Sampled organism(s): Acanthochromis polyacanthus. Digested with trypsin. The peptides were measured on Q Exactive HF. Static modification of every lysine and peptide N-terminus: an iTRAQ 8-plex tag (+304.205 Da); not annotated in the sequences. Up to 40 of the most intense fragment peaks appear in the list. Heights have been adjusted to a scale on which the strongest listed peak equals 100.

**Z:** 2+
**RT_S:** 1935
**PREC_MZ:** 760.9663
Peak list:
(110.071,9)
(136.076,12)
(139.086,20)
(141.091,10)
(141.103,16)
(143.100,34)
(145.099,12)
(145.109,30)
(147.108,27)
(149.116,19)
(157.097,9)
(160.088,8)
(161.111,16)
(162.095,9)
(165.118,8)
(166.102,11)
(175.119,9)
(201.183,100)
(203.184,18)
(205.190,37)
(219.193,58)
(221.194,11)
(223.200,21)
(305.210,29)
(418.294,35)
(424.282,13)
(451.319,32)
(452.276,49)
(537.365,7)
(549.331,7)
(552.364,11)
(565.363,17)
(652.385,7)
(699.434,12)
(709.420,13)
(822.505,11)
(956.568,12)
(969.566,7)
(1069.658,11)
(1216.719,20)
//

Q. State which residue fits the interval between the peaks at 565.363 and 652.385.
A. Subtraction gives 87.022, which matches the residue mass of serine (S) (87.032).

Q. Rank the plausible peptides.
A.
* FISGIFTK: 99%

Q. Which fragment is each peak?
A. [(451.319, "y1"), (552.364, "y2"), (699.434, "y3"), (956.568, "y6"), (1069.658, "y7"), (452.276, "b1"), (565.363, "b2"), (652.385, "b3"), (709.420, "b4"), (822.505, "b5"), (969.566, "b6"), (424.282, "a1"), (537.365, "a2"), (305.210, "intact tag")]

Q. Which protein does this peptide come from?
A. ArfGAP with GTPase domain, ankyrin repeat and PH domain 2 (A0A3Q1ENX9), residues 348 to 355 (shared; other genes: 3).